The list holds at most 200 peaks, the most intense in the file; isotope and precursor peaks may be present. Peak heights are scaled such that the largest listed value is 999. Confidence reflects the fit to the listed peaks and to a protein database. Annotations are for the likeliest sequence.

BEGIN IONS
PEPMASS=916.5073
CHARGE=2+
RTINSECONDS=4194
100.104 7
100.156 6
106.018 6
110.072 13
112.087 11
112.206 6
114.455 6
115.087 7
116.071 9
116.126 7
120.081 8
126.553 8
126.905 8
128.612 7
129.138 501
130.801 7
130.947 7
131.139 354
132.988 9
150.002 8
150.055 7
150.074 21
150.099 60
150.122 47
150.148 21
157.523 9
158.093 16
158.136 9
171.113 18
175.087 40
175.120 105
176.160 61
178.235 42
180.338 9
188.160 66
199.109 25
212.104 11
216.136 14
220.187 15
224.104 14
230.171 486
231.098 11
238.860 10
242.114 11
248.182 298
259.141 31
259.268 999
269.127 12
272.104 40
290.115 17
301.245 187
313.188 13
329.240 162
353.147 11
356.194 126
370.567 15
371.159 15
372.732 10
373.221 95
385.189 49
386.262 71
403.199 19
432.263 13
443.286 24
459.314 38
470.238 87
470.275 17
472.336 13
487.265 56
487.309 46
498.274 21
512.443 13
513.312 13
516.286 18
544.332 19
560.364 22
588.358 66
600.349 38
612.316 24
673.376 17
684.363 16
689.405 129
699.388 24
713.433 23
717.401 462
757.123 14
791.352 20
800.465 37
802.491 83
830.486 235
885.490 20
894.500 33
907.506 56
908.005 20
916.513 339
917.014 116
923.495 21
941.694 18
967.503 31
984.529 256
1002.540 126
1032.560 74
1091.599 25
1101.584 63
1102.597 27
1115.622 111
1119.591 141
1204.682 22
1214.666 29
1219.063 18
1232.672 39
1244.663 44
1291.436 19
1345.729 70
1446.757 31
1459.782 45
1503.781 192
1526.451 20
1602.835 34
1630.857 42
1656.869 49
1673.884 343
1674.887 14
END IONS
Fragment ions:
y1 +R 175.120
y3 +PT 373.221
y4 +N 487.265
y5 +I 600.349
y6 +I 713.433
y7 +S 800.465
y8 +W[Oxidation] 1002.540
y9 +I 1115.622
y10 +E 1244.663
y12 +TT 1446.757
y13 +G 1503.781
b1 +[TMT6plex]-V 329.240
b2 +G 386.262
b3 +T 487.309
b4 +T 588.358
b5 +E 717.401
b6 +I 830.486
b7 +W[Oxidation] 1032.560
b8 +S 1119.591
b9 +I 1232.672
y1-NH3 158.093
y2-NH3 259.141
y3-NH3 356.194
y4-NH3 470.238
y8-H2O 984.529
b5-H2O 699.388
b8-H2O 1101.584
b9-H2O 1214.666
a1 301.245
a3 459.314
a4 560.364
a5 689.405
a6 802.491
a8 1091.599
a9 1204.682
precursor-H2O^2 907.506
precursor^2 916.513
PT-CO internal 171.113
PT internal 199.109
NP internal 212.104
TE internal 231.098
W[Oxidation]S-H2O internal 272.104
W[Oxidation]S internal 290.115
IW[Oxidation]S-H2O internal 385.189
IW[Oxidation]S internal 403.199
IW[Oxidation]SI internal 516.286
immonium R-NH3 112.087
tag ion 230.171
reporter 129.138
reporter 131.139
precursor-H2O^2 M+1 908.005
precursor^2 M+1 917.014
b8-H2O M+1 1102.597
Best hit: [TMT6plex]-VGTTEIW[Oxidation]SIINPTR
Reliability: 90%
Calculated mass: 1831.0043 Da
Error: -2.3 ppm
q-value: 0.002
Precursor neutral mass: 1831.000 Da

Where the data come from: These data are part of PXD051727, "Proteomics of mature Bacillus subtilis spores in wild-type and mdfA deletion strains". The analysed material came from Bacillus subtilis PY79. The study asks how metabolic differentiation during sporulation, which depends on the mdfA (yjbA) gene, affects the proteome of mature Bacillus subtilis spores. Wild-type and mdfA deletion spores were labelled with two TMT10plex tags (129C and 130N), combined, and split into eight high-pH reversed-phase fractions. Experimental condition: strain: PY79; material: mature spores; extract: high pH reversed-phase peptide fraction; fraction: 7. The protease here was trypsin. MS instrument: Orbitrap Fusion.